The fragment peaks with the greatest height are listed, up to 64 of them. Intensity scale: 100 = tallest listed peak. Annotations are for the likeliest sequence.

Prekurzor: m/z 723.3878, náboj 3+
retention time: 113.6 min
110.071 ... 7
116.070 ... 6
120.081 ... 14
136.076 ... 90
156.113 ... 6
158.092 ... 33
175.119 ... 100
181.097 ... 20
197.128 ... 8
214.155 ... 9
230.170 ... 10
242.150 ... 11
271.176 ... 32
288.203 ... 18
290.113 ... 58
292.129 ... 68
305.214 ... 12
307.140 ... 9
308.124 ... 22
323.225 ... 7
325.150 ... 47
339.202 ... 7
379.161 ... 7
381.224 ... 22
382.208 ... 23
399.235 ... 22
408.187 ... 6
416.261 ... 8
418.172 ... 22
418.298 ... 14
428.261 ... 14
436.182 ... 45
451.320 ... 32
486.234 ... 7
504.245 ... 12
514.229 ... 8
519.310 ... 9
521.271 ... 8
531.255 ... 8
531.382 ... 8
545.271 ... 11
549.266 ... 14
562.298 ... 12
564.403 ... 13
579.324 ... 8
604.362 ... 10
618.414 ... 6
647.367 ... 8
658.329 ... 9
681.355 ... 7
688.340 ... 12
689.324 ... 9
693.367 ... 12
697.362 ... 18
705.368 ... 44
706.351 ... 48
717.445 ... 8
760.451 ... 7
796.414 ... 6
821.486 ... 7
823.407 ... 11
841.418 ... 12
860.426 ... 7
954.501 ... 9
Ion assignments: 175.119 = y1; 428.261 = y4; 860.426 = y8; 697.362 = b4; 841.418 = b6; 954.501 = b7; 158.092 = y1-NH3; 823.407 = b6-H2O; 292.129 = internal FGS; 120.081 = imm. F; 136.076 = imm. Y; 305.214 = whole tag
Interpretation: [+304.2071]-MGGFGSIIQLYPGDGPVR
P(correct): 90%
Mods: a TMTpro tag on the N-terminus
Molecular formula: C92[13C]7H155N23[15N]2O27S
Theoretical neutral mass: 2167.1421 Da
Cleavages seen: 6 of 17
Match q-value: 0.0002
Precursor neutral mass: 2167.142 Da

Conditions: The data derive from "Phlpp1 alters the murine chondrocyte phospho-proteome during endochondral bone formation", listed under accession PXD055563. The sample is from Mus musculus. Sample details: material: chondrocytes; extract: total protein (unenriched); fraction: 05. The sample was digested using trypsin. Source instrument: Orbitrap Fusion Lumos.